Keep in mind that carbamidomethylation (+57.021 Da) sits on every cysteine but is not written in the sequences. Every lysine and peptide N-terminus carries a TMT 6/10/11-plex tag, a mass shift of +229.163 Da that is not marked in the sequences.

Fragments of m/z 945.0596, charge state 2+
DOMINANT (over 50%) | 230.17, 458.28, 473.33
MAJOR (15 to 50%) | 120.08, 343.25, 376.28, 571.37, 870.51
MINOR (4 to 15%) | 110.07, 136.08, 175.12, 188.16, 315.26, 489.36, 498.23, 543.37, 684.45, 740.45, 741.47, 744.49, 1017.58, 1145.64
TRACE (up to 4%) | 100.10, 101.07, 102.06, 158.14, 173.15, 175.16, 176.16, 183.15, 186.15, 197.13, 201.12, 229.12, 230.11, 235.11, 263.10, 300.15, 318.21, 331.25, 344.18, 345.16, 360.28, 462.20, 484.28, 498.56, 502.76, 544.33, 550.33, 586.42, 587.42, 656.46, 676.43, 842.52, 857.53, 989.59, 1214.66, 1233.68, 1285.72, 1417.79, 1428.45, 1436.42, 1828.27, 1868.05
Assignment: IDLLGEFQSALPK [confident]
Molecular formula: C82[13C]8H147N17[15N]2O24
Calculated monoisotopic mass: 1888.1075 Da
Share of listed intensity explained: 80%
Bond coverage: 11 of 12
Taxon: Mus musculus
Stretches of unproven order: S9-A10
What each peak is: immonium Q at 101.07; immonium E at 102.06; immonium F at 120.08; int(DL-CO) at 201.12; int(DL) at 229.12; whole tag at 230.17; int(LGE) at 300.15; a(1) at 315.26; b(1) at 343.25; y(1) at 376.28; b(2) at 458.28; int(GEFQ) at 462.20; y(2) at 473.33; a(3) at 543.37; b(3) at 571.37; y(3) at 586.42; a(4) at 656.46; b(4) at 684.45; b(5) at 741.47; y(5) at 744.49; a(6) at 842.52; b(6) at 870.51; a(7) at 989.59; b(7) at 1017.58; b(8) at 1145.64; b(9)-H2O at 1214.66

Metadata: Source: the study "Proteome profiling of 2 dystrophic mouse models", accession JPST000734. Sample source (organism): Mus musculus. The sample: strain: C57BL/6 background; material: tibialis anterior muscle; health: mixed: healthy and Duchenne muscular dystrophy models; multiplexed genotypes: wild type, mdx, mdx52 (3 mice each); fraction: IEF fraction 37. Protein digestion was performed with trypsin. MS/MS on Q Exactive, fragmentation by HCD.